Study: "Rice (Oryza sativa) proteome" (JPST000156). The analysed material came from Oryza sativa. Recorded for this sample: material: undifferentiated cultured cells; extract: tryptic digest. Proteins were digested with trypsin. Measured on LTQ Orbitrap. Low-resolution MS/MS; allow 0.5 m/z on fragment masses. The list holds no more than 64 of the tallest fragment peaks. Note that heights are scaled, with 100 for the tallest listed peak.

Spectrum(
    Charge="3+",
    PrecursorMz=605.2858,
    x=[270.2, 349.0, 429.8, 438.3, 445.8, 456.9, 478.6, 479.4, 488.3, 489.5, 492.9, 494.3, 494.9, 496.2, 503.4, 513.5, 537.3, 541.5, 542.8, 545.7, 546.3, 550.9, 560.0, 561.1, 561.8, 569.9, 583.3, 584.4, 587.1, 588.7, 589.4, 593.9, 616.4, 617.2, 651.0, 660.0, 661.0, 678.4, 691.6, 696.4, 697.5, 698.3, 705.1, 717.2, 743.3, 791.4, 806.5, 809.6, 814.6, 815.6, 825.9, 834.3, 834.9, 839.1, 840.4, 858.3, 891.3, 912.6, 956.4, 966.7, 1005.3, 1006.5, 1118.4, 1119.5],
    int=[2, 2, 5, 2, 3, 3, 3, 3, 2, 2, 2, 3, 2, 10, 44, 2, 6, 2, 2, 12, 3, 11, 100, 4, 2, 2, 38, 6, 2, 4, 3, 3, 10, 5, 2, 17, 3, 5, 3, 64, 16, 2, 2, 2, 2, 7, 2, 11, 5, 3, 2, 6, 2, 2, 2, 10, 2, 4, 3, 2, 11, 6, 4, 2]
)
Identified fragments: b8++ (429.8); y4+ (496.2); b9++ (503.4); b10-H2O++ (550.9); b10++ (560.0); y5+ (583.3); y5+ 13C (584.4); b11++ (616.4); b12++ (660.0); y6-H2O+ (678.4); y6+ (696.4); y6+ 13C (697.5); b7+ (743.3); y7+ (809.6); y14++ (814.6); b15++ (834.3); b8+ (858.3); b9+ (1005.3); b10+ (1118.4); b10+ 13C (1119.5)
Hits:
* DAMRDPGDFLLSDFSK (near certain)
Modifications: none
Elemental formula: C79H120N20O27S
Calculated mass: 1812.8352 Da
Intensity explained: 75%
Bond coverage: 8 of 15
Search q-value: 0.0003
Neutral mass: 1812.836 Da